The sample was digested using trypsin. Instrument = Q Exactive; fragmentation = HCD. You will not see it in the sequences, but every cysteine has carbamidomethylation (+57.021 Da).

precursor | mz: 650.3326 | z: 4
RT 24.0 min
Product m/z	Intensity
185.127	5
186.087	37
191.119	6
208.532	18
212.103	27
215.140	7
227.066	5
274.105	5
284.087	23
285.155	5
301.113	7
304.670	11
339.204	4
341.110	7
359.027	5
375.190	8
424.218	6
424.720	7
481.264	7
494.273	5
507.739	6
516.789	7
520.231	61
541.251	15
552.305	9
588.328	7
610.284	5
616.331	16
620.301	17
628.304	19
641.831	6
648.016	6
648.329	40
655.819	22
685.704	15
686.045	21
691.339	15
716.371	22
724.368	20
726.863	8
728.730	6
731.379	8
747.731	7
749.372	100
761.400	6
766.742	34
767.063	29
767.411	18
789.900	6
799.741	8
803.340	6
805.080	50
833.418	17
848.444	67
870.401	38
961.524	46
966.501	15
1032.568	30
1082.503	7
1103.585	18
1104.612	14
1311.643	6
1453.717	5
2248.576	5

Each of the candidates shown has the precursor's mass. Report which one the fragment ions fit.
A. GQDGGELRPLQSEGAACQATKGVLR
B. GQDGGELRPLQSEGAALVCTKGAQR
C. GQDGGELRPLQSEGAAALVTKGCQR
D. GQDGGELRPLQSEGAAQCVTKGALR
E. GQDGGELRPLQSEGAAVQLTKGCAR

Choose C, GQDGGELRPLQSEGAAALVTKGCQR. Number of matched b and y ions: 14 for A, 14 for B, 22 for C, 14 for D and 15 for E.

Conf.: secure
Interpreted peaks: 185.127 int AL, 186.087 b2, 274.105 int SEG, 284.087 b3-NH3, 301.113 b3, 339.204 int PLQ, 341.110 b4-NH3, 375.190 y6++, 424.720 y7++, 481.264 y8++, 516.789 y9++, 520.231 y4, 552.305 y10++, 616.331 y12++, 648.016 y18+++, 648.329 y5, 685.704 y19+++, 724.368 y14++, 728.730 y20+++, 747.731 y21+++, 749.372 y6, 766.742 y22+++, 805.080 y23+++, 848.444 y7, 961.524 y8, 1032.568 y9, 1103.585 y10